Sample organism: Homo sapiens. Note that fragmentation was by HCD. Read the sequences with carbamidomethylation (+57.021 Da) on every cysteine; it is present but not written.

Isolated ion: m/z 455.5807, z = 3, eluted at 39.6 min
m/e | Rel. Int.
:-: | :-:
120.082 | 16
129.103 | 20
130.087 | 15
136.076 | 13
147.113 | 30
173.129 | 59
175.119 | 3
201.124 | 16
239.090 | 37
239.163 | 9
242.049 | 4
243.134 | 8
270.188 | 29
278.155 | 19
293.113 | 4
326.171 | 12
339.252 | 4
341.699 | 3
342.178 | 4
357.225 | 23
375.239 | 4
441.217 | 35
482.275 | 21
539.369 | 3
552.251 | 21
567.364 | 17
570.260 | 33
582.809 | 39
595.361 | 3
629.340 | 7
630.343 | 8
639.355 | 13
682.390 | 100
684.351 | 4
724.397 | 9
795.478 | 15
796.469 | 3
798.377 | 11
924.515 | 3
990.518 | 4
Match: SLRPLDLEFM(+15.99)K
Estimated confidence: uncertain
Other possibilities: SLRPLDIEFM(+15.99)K (uncertain)
Mass alone cannot separate the I and L versions.
Measured neutral mass: 1363.720 Da
Peak annotations (best match): 147.113: y1; 441.217: y3; 570.260: y4; 342.178: y5^2+; 798.377: y6; 582.809: y9^2+; 639.355: y10^2+; 201.124: b2; 357.225: b3; 567.364: b5; 682.390: b6; 341.699: b6^2+; 795.478: b7; 924.515: b8; 129.103: y1-H2O; 130.087: y1-NH3; 552.251: y4-H2O; 630.343: y10-H2O^2+; 173.129: a2; 539.369: a5; 243.134: LE internal; 326.171: PLD internal; 482.275: RPLD internal; 120.082: immonium F